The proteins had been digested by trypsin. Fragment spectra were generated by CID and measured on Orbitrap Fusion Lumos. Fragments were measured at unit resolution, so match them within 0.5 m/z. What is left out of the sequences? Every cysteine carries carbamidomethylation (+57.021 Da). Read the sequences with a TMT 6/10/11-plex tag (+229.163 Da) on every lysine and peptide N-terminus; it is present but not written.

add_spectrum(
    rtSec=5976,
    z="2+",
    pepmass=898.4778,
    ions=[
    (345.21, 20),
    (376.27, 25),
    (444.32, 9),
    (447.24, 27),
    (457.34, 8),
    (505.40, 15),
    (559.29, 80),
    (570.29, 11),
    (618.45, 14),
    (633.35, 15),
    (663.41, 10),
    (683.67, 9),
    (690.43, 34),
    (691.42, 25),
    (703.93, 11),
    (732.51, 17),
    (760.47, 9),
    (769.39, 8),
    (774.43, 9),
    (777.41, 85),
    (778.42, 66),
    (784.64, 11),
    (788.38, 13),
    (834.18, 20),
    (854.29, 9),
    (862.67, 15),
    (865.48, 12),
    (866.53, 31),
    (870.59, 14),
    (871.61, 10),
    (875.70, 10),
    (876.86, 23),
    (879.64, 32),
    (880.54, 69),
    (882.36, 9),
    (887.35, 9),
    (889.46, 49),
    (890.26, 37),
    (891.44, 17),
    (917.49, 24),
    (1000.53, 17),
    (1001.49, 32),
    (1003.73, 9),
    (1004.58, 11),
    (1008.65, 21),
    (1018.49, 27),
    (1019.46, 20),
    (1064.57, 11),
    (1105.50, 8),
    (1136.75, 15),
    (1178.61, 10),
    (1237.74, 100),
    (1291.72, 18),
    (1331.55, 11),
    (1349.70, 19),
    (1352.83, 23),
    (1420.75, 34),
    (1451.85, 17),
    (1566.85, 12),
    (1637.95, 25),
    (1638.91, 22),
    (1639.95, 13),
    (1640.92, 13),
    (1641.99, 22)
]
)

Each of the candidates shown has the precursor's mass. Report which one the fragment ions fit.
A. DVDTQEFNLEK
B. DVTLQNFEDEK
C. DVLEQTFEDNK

Final answer: A, DVDTQEFNLEK. Per candidate, the matched b and y ions number 19 for A, 8 for B and 6 for C.

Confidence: very strong
What each peak is: 1237.74 y(8); 559.29 b(3); 889.46 p-H2O++; 1420.75 b(10); 879.64 y(5); 376.27 y(1); 917.49 b(6); 1352.83 y(9); 1008.65 y(6); 345.21 b(1); 1291.72 b(9); 1451.85 y(10); 732.51 y(4); 505.40 y(2); 1136.75 y(7); 618.45 y(3); 788.38 b(5); 1064.57 b(7); 1178.61 b(8); 444.32 b(2); 760.47 a(5)